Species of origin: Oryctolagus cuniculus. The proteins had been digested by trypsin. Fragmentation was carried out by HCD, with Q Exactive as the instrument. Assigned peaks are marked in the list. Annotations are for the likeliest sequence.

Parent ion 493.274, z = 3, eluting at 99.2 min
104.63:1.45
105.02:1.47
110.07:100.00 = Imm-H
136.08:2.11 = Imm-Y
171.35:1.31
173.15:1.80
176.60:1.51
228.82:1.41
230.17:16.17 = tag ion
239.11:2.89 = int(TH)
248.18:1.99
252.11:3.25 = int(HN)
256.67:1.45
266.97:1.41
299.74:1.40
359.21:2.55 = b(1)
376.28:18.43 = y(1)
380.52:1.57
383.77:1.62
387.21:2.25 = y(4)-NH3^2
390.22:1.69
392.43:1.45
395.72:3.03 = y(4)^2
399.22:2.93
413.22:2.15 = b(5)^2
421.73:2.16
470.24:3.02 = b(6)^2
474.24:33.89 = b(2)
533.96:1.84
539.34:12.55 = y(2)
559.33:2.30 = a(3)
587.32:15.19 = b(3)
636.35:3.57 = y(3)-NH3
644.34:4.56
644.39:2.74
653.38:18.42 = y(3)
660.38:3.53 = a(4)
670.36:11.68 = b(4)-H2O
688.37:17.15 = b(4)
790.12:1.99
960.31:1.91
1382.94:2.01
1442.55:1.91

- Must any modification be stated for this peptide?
  Yes. Modification entry: a TMT 6/10/11-plex tag on the N-terminus and a TMT 6/10/11-plex tag on K8.

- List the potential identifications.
  [TMT6plex]-EDITHNYK[TMT6plex]
Conf.: 99%
Not ruled out: none

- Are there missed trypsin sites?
  No missed sites.

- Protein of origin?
  Protein-glutamine gamma-glutamyltransferase 2 (TGM2, A0A5F9DES5), residues 589 to 596.

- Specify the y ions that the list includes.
  y1, y2, y3 and y4.